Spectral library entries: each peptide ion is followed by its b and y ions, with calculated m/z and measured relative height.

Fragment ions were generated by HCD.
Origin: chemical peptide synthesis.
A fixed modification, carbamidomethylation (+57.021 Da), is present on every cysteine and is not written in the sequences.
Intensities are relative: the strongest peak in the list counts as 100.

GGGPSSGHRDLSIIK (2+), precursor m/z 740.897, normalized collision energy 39
115.050;8 "b2"
147.113;100 "y1"
260.197;46 "y2"
454.702;25 "b10(2+)"
511.244;19 "b11(2+)"
554.760;41 "b12(2+)"
637.269;10 "b8"
908.397;29 "b10"
1108.513;19 "b12"
1221.597;15 "b13"

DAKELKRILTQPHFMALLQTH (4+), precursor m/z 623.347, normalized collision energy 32
129.066;1 "y2(2+)"
156.077;100 "y1"
187.071;8 "b2"
257.124;18 "y2"
385.183;5 "y3"
421.248;3 "b7(2+)"
498.267;8 "y4"
510.963;18 "b13(3+)"
559.986;13 "b14(3+)"
603.666;9 "b15(3+)"
611.351;7 "y5"
627.345;26 "b16(3+)"
648.885;16 "b11(2+)"
665.040;7 "b17(3+)"
682.388;13 "y6"
683.059;5 "y17(3+)"
697.412;4 "b12(2+)"
726.073;10 "y18(3+)"
745.421;5 "b19(3+)"
765.941;20 "b13(2+)"
768.772;8 "y19(3+)"
813.429;15 "y7"
839.475;4 "b14(2+)"
940.514;9 "b16(2+)"
960.497;7 "y8"
997.056;7 "b17(2+)"

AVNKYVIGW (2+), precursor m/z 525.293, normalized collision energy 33
171.113;23 "b2"
205.097;63 "y1"
262.119;100 "y2"
285.156;7 "b3"
375.203;9 "y3"
413.251;14 "b4"
474.271;2 "y4"
576.314;22 "b5"
637.334;2 "y5"
675.382;48 "b6"
765.429;7 "y6"
788.466;16 "b7"
845.488;8 "b8"
879.472;27 "y7"
978.541;1 "y8"

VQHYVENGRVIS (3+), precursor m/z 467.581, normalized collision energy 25
106.050;9 "y1"
110.071;11 "H immonium"
219.134;32 "y2"
228.134;7 "b2"
264.632;2 "b4(2+)"
314.166;6 "b5(2+)"
323.188;2 "y6(2+)"
365.193;30 "b3"
378.687;9 "b6(2+)"
387.709;3 "y7(2+)"
435.709;5 "b7(2+)"
474.303;3 "y4"
528.257;35 "b4"
531.325;34 "y5"
542.270;63 "b9(2+)"
587.304;9 "y10(2+)"
591.804;100 "b10(2+)"
627.325;60 "b5"
645.368;74 "y6"
648.346;38 "b11(2+)"
651.333;9 "y11(2+)"
774.410;36 "y7"
873.479;3 "y8"
1036.542;2 "y9"

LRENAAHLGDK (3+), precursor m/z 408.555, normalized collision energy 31
147.113;26 "y1"
257.143;3 "b4(2+)"
262.140;11 "y2"
270.192;3 "b2"
285.156;31 "y5(2+)"
292.661;6 "b5(2+)"
319.161;32 "y3"
320.674;4 "y6(2+)"
328.180;1 "b6(2+)"
356.193;1 "y7(2+)"
396.709;50 "b7(2+)"
399.235;3 "b3"
432.245;48 "y4"
453.251;8 "b8(2+)"
481.762;10 "b9(2+)"
513.278;30 "b4"
539.275;40 "b10(2+)"
555.786;1 "y10(2+)"
569.304;26 "y5"
584.315;46 "b5"
640.341;6 "y6"
655.352;100 "b6"
792.411;13 "b7"

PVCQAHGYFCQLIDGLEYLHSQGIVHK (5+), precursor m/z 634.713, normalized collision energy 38
147.113;37 "y1"
197.128;76 "b2"
284.172;71 "y2"
347.160;14 "b6(2+)"
357.159;16 "b3"
375.671;44 "b7(2+)"
383.240;30 "y3"
453.251;23 "y8(2+)"
457.203;84 "b8(2+)"
485.218;7 "b4"
509.793;13 "y9(2+)"
530.737;100 "b9(2+)"
553.346;19 "y5"
556.255;14 "b5"
591.325;27 "y10(2+)"
610.752;37 "b10(2+)"
655.846;18 "y11(2+)"
674.782;46 "b11(2+)"
681.404;11 "y6"
693.314;23 "b6"
712.388;10 "y12(2+)"
740.899;32 "y13(2+)"
750.335;11 "b7"
768.436;54 "y7"
798.412;48 "y14(2+)"
854.954;14 "y15(2+)"
905.495;53 "y8"
913.398;34 "b8"
1018.579;27 "y9"
1060.467;38 "b9"
1181.643;17 "y10"
1220.498;15 "b10"
1310.685;8 "y11"
1348.556;10 "b11"

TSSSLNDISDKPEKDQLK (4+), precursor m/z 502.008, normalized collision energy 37
147.113;26 "y1"
189.087;38 "b2"
260.197;12 "y2"
276.119;2 "b3"
363.151;10 "b4"
388.255;14 "y3"
396.547;2 "y10(3+)"
429.240;18 "y7(2+)"
476.235;6 "b5"
493.287;39 "y8(2+)"
503.282;18 "y4"
550.801;10 "y9(2+)"
577.304;2 "y15(3+)"
590.278;2 "b6"
594.317;83 "y10(2+)"
606.314;2 "y16(3+)"
631.377;13 "y5"
650.859;20 "y11(2+)"
705.305;13 "b7"
708.372;16 "y12(2+)"
760.420;9 "y6"
765.394;17 "y13(2+)"
821.936;6 "y14(2+)"
857.473;100 "y7"
865.452;3 "y15(2+)"
985.568;6 "y8"
1100.595;4 "y9"
1187.627;10 "y10"

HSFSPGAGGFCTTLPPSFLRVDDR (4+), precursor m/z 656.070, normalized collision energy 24
175.119;6 "y1"
225.098;3 "b2"
290.146;13 "y2"
342.659;2 "b7(2+)"
371.169;6 "b8(2+)"
399.680;14 "b9(2+)"
401.216;9 "y10(3+)"
438.910;1 "y11(3+)"
459.199;9 "b4"
473.214;13 "b10(2+)"
504.241;1 "y4"
552.793;4 "y9(2+)"
553.230;5 "b11(2+)"
559.619;7 "y14(3+)"
601.320;100 "y10(2+)"
603.753;2 "b12(2+)"
608.642;2 "y15(3+)"
613.273;6 "b6"
646.656;1 "y17(3+)"
654.277;3 "b13(2+)"
657.862;29 "y11(2+)"
684.310;10 "b7"
708.386;35 "y12(2+)"
710.819;2 "b14(2+)"
721.693;2 "y20(3+)"
741.331;5 "b8"
758.910;47 "y13(2+)"
773.426;3 "y6"
798.353;30 "b9"
838.925;36 "y14(2+)"
920.495;4 "y7"
945.421;15 "b10"
1105.452;2 "b11"

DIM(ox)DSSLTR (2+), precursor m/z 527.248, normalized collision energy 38
175.119;26 "y1"
229.118;26 "b2"
276.167;18 "y2"
376.154;9 "b3"
389.251;13 "y3"
413.192;2 "y7(2+)"
469.734;1 "y8(2+)"
476.283;36 "y4"
491.181;1 "b4"
563.315;95 "y5"
678.342;100 "y6"
825.377;37 "y7"

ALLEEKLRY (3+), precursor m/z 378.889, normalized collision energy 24
182.081;1 "y1"
185.128;6 "b2"
290.184;1 "y4(2+)"
298.213;1 "b3"
338.182;1 "y2"
354.706;3 "y5(2+)"
419.227;5 "y6(2+)"
427.255;1 "b4"
451.266;2 "y3"
475.769;100 "y7(2+)"
532.311;26 "y8(2+)"
579.361;2 "y4"
708.404;6 "y5"
837.446;3 "y6"
950.531;1 "y7"

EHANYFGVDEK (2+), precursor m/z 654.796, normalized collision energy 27
147.113;18 "y1"
267.109;100 "b2"
276.155;54 "y2"
338.146;35 "b3"
391.182;31 "y3"
410.175;1 "b7(2+)"
452.189;9 "b4"
490.251;5 "y4"
517.222;1 "b9(2+)"
547.272;35 "y5"
590.275;51 "y10(2+)"
615.252;13 "b5"
694.341;38 "y6"
762.321;8 "b6"
819.342;4 "b7"
857.404;22 "y7"
918.410;7 "b8"
971.447;35 "y8"
1033.437;13 "b9"
1042.484;78 "y9"
1162.480;4 "b10"

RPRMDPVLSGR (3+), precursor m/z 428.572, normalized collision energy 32
175.119;4 "y1"
205.635;3 "b3(2+)"
232.140;2 "y2"
254.161;1 "b2"
271.155;2 "b4(2+)"
314.692;1 "y6(2+)"
319.172;4 "y3"
328.668;100 "b5(2+)"
377.195;1 "b6(2+)"
410.262;1 "b3"
426.729;1 "b7(2+)"
432.257;7 "y4"
483.271;1 "b8(2+)"
515.777;1 "y9(2+)"
526.787;1 "b9(2+)"
531.325;2 "y5"
541.303;1 "b4"
555.298;1 "b10(2+)"
564.303;4 "y10(2+)"
628.378;52 "y6"
656.330;1 "b5"
743.405;1 "y7"
874.445;1 "y8"